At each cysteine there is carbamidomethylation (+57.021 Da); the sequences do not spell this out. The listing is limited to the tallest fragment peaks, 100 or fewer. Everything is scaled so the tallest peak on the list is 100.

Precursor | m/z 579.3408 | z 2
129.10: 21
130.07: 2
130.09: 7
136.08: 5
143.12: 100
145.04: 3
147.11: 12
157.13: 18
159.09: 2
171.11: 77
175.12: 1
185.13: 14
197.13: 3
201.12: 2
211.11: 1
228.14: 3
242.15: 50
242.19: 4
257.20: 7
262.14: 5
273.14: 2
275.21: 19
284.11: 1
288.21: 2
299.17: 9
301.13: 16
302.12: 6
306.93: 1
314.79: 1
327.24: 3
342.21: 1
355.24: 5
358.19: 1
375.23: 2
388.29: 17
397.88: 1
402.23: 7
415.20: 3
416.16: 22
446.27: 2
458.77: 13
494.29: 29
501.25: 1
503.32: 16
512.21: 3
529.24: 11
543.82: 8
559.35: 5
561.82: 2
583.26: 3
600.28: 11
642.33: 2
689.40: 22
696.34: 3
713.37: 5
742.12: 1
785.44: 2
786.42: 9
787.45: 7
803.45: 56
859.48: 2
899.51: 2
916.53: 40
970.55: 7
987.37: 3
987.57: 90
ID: AVALNWDIKK
Est. probability: 0.99
Mods: none | Molecular formula: C54H88N14O14 | Calculated mass: 1156.6604 Da | Cleavages seen: 9 of 9 | Protein match: DNA fragmentation factor subunit alpha (DFFA, O00273) | Residues: 272-281 | Residues the ladder does not order: none
Labelled peaks: 143.12 (a2), 987.57 (y8), 171.11 (b2), 803.45 (y6), 242.15 (b3), 916.53 (y7), 494.29 (y8^2+), 689.40 (y5), 416.16 (int(NWD)), 129.10 (y1-H2O), 275.21 (y2), 157.13 (int(AL-CO)), 388.29 (y3), 503.32 (y4), 301.13 (int(NW)), 185.13 (int(AL)), 458.77 (y7^2+), 147.11 (y1), 529.24 (int(LNWD)), 299.17 (int(ALN)), 786.42 (y6-NH3), 543.82 (y9^2+), 402.23 (y6^2+), 970.55 (y8-NH3), 130.09 (y1-NH3), 257.20 (y2-H2O), 302.12 (int(WD)), 355.24 (b4), 242.19 (int(IK)), 327.24 (a4), 415.20 (int(WDI)), 228.14 (int(LN)), 785.44 (y6-H2O), 159.09 (W immonium), 273.14 (int(NW-CO)), 899.51 (y7-NH3)

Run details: Sample: Homo sapiens. Fragmentation method: HCD.